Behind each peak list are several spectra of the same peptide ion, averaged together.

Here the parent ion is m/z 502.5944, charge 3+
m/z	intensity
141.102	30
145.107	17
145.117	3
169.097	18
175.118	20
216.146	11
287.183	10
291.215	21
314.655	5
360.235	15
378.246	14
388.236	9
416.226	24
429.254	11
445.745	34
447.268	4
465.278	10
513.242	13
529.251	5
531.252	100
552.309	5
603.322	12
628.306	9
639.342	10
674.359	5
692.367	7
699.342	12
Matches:
1) (+144.10)-AAEDPAPASSSSK(+144.10) - 99%
Mods: an iTRAQ 4-plex tag on the N-terminus and an iTRAQ 4-plex tag on K13 | Elemental formula: C57[13C]6H104N16[15N]2O24 | Monoisotopic mass: 1504.7613 Da | Bond coverage: 11 of 12 | Taxon: Arabidopsis thaliana
Fragment ions: 141.102 = internal PA-CO, 145.107 = tag ion, 169.097 = internal PA, 216.146 = b1, 287.183 = b2, 291.215 = y1, 360.235 = y2-H2O, 378.246 = y2, 416.226 = b3, 447.268 = y3-H2O, 465.278 = y3, 513.242 = b4-H2O, 531.252 = b4, 552.309 = y4, 628.306 = b5, 639.342 = y5, 692.367 = y6-H2O, 699.342 = b6

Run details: The origin of the sample is Arabidopsis thaliana. Ions fragmented via HCD.